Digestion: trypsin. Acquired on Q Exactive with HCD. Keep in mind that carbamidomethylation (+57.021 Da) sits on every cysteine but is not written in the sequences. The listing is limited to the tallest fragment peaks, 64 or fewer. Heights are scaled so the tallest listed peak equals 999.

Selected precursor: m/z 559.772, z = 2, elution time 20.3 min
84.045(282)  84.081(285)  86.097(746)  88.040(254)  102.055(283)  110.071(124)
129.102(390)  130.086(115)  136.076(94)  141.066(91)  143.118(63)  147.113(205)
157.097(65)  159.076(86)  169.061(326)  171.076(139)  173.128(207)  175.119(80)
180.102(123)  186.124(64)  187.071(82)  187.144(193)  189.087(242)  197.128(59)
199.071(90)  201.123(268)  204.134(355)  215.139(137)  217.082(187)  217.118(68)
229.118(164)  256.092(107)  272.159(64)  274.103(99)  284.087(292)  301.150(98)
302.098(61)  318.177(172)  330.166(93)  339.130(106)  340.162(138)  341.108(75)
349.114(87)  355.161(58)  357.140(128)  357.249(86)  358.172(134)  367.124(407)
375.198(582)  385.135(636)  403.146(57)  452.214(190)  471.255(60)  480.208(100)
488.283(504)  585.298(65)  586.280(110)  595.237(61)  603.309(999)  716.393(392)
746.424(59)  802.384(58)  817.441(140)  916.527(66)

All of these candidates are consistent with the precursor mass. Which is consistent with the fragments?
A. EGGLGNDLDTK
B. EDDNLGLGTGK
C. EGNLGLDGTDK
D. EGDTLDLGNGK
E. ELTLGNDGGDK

Pick D, EGDTLDLGNGK.

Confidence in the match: high
What each peak is: imm(E-H2O) = 84.045, imm(K-NH3) = 84.081, imm(L/I) = 86.097, imm(D) = 88.040, a1 = 102.055, y1-H2O = 129.102, y1-NH3 = 130.086, y1 = 147.113, a2 = 159.076, b2-H2O = 169.061, y2-H2O = 186.124, b2 = 187.071, int(TL-CO) = 187.144, int(DT-CO) = 189.087, int(TL-H2O) = 197.128, int(DT-H2O) = 199.071, int(LD-CO) = 201.123, y2 = 204.134, int(TL) = 215.139, int(DT) = 217.082, int(LD) = 229.118, a3 = 274.103, b3-H2O = 284.087, y3-NH3 = 301.150, b3 = 302.098, y3 = 318.177, int(DTL) = 330.166, y4-NH3 = 358.172, y4 = 375.198, b4-H2O = 385.135, b4 = 403.146, y5-NH3 = 471.255, y5 = 488.283, y6-H2O = 585.298, y6-NH3 = 586.280, y6 = 603.309, y7 = 716.393, y8 = 817.441